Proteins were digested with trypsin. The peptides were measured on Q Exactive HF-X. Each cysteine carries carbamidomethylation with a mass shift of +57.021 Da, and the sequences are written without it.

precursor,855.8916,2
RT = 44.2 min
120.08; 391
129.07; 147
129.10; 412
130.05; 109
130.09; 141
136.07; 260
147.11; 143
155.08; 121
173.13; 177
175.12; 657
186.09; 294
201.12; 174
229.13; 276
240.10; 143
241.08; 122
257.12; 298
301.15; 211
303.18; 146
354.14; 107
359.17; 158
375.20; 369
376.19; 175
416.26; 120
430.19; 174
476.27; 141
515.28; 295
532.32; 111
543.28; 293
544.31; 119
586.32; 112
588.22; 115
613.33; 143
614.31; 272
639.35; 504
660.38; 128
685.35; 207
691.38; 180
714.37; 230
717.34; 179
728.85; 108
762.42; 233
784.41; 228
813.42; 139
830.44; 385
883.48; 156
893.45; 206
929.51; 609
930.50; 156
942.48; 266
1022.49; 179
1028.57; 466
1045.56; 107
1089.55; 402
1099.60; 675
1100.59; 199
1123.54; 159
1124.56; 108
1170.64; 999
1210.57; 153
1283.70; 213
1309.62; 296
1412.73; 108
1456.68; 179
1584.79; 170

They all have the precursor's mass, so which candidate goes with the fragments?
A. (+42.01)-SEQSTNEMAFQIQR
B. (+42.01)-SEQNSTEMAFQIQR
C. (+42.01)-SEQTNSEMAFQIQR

Answer: B, (+42.01)-SEQNSTEMAFQIQR. Matched fragment ions of the b and y series: 9 for A, 12 for B and 9 for C.

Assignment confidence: 99%
Ion assignments:
175.12 y1
303.18 y2
416.26 y3
544.31 y4
691.38 y5
762.42 y6
893.45 y7
1022.49 y8
1123.54 y9
1210.57 y10
130.05 b1
588.22 b5
241.08 b2-H2O
120.08 immonium F